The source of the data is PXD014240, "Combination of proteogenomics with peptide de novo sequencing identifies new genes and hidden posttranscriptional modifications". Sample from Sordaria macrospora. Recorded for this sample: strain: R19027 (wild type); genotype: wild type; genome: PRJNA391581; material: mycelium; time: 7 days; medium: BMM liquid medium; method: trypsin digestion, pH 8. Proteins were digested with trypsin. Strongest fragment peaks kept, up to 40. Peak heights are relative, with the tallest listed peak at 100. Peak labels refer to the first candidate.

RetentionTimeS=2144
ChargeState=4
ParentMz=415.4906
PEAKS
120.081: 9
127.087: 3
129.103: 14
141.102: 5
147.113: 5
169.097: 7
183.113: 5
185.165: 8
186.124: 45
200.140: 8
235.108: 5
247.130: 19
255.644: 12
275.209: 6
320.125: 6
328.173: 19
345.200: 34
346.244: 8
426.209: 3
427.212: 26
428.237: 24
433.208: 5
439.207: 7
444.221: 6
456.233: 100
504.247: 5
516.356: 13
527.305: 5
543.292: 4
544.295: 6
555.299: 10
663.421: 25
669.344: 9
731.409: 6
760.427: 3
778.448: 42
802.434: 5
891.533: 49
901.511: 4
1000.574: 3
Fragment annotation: b4+ = 456.233, y8+ = 891.533, y7+ = 778.448, y6+ = 663.421, a4+ = 428.237, b3+ = 328.173, y1-H2O+ = 129.103, y5+ = 516.356, b5+ = 555.299, b6+ = 669.344, immonium F = 120.081, int(AK) = 200.140, y3+ = 346.244, b4-NH3+ = 439.207, int(DFG) = 320.125, y2+ = 275.209, a5+ = 527.305, int(IDFG) = 433.208, y1+ = 147.113
Peptide matches:
1. RGNQVNVIDFGLAKK | 99%
Modified residues: none
Chemical formula: C73H123N23O21
Calculated mass: 1657.9264 Da
Precursor error: +4.2 ppm
Bond coverage: 11 of 14
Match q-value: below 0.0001
Organism: Sordaria macrospora
Order not shown by the fragments: R1-N3, G11-L12